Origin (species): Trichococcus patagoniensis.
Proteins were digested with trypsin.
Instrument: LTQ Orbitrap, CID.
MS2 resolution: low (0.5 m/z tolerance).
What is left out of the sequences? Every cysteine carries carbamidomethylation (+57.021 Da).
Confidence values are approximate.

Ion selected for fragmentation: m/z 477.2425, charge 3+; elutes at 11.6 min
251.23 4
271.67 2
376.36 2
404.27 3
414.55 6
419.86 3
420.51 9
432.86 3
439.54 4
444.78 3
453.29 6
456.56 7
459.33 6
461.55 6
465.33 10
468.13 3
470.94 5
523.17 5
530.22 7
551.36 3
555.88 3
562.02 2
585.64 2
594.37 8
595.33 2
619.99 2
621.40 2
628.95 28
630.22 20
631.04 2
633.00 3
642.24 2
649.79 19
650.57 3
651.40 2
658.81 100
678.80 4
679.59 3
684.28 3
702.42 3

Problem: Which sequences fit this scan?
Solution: IGSIHDKMDNTAK
Est. probability: 0.99

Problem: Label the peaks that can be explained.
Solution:
404.27  y7 2+
420.51  y11 3+
630.22  y11 2+
649.79  y12-H2O 2+
658.81  y12 2+